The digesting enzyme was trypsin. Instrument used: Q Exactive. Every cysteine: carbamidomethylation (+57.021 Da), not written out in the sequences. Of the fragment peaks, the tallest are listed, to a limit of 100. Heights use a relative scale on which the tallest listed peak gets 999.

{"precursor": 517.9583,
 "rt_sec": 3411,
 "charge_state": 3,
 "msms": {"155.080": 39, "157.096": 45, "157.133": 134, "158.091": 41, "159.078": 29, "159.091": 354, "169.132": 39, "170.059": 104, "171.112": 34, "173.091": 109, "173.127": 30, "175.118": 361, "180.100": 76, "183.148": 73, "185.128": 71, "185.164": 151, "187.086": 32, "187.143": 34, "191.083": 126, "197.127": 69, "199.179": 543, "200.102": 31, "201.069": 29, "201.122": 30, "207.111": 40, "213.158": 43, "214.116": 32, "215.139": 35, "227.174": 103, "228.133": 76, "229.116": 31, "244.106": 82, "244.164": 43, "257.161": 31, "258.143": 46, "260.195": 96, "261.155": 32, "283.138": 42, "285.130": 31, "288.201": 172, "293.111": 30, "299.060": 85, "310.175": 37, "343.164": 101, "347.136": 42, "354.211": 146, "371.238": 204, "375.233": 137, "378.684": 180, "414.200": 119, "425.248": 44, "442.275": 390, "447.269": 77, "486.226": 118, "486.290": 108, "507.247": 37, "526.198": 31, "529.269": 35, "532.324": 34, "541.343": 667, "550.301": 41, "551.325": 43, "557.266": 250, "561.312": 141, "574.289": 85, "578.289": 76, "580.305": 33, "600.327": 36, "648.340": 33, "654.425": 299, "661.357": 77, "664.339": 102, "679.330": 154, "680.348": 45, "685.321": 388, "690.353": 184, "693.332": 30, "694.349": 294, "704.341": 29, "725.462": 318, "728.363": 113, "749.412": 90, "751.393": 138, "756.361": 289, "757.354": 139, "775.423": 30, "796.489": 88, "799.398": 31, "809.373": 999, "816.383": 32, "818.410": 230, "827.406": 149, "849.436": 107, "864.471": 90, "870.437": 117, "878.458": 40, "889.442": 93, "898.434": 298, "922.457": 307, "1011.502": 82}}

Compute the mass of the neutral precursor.
First m/z − 1.00728, then × 3: 1550.853 Da.

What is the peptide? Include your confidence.
REEAAQAAALVAPVR (near certain)

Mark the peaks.
y1-17	158.09
y1	175.12
internal AAA	214.12
y2-17	257.16
b6^2	343.16
y3-17	354.21
y3	371.24
b7^2	378.68
b8^2	414.20
y4-17	425.25
y4	442.28
b4	486.23
a5	529.27
y5	541.34
b5	557.27
y6	654.43
b6	685.32
y7	725.46
a7	728.36
b7	756.36
y8	796.49
a8	799.40
b8-18	809.37
b8	827.41
a9	870.44
b9	898.43
b10	1011.50

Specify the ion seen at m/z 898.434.
You are looking at b9 at m/z 898.434, which corresponds to the first 9 residues (REEAAQAAA), charge 1+.